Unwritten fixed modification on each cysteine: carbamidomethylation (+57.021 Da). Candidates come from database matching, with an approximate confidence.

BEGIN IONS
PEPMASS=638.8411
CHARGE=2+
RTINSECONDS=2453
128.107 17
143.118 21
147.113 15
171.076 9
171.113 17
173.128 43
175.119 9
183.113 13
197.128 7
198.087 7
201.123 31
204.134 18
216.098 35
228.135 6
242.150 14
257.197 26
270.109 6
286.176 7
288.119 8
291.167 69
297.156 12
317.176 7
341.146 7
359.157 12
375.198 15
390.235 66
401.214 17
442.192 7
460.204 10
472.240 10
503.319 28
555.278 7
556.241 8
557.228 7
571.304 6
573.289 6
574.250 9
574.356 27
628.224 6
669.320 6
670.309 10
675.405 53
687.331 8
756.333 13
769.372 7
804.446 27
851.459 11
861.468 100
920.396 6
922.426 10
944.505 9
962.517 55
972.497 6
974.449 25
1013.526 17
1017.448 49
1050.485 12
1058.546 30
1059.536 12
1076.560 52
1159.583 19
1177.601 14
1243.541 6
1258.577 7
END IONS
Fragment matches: 147.113 is y(1) +K; 204.134 is y(2) +G; 291.167 is y(3) +S; 390.235 is y(4) +V; 503.319 is y(5) +I; 574.356 is y(6) +A; 675.405 is y(7) +T; 804.446 is y(8) +E; 861.468 is y(9) +G; 962.517 is y(10) +T; 1076.560 is y(11) +N; 1177.601 is y(12) +T; 201.123 is b(2) +VT; 944.505 is y(10)-18; 1058.546 is y(11)-18; 1059.536 is y(11)-17; 183.113 is b(2)-18; 297.156 is b(3)-18; 173.128 is a(2); 198.087 is int(TN-18); 216.098 is int(TN); 270.109 is int(TGE-18); 286.176 is int(TAI); 288.119 is int(TGE); 359.157 is int(GETA)
Ranking: {"VTNTGETAIVSGK": 0.99}
Intensity explained: 62%
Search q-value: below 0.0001
Probably mixed in: AVAVAGM[+15.9949]GPEPGDDQDKDK (3+, m/z 639.29): 171.113 is b(2); 242.150 is b(3); 920.396 is y(8); 1017.448 is y(9); 1243.541 is y(11)

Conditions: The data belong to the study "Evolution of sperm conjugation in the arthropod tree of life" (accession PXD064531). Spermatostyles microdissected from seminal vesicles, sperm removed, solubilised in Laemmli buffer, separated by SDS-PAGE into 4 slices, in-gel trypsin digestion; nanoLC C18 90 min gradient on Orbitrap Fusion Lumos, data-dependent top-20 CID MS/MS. Conditions of this sample: organism: Cuerna striata; material: spermatostyles (pooled from several males); extract: SDS-PAGE gel slice, in-gel tryptic digest; fraction: gel slice 3. Protease used: trypsin. Spectra from Orbitrap Fusion Lumos.